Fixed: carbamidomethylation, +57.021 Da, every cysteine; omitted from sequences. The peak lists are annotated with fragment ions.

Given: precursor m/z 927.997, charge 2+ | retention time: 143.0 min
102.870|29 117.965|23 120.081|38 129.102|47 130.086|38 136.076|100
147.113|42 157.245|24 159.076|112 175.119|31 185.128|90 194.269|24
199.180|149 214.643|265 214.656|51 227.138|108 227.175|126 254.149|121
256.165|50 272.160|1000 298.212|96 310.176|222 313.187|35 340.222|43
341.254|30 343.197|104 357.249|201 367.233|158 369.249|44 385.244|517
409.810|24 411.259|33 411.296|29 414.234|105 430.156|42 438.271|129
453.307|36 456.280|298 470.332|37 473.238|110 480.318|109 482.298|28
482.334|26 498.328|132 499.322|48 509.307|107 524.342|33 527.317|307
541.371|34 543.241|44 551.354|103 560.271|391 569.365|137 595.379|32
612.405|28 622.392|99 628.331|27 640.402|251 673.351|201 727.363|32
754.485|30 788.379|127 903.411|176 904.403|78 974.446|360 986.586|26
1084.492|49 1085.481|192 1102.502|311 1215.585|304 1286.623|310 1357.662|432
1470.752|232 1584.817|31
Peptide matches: no confident match
Precursor neutral mass: 1853.979 Da

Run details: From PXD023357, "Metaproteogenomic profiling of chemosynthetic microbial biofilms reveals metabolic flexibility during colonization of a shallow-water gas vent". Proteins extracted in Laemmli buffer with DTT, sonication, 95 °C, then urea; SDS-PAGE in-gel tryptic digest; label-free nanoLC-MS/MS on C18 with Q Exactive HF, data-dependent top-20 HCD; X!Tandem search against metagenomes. Sample details: organism: microbial mat metagenome (Epsilon- and Gammaproteobacteria); material: filamentous microbial biofilm; setting: shallow-water marine gas vent, about 3 m depth; extract: total protein, Laemmli buffer and urea, in-gel trypsin digest; method: label-free nanoLC-MS/MS, C18, Q Exactive HF, data-dependent acquisition. Digestion: trypsin.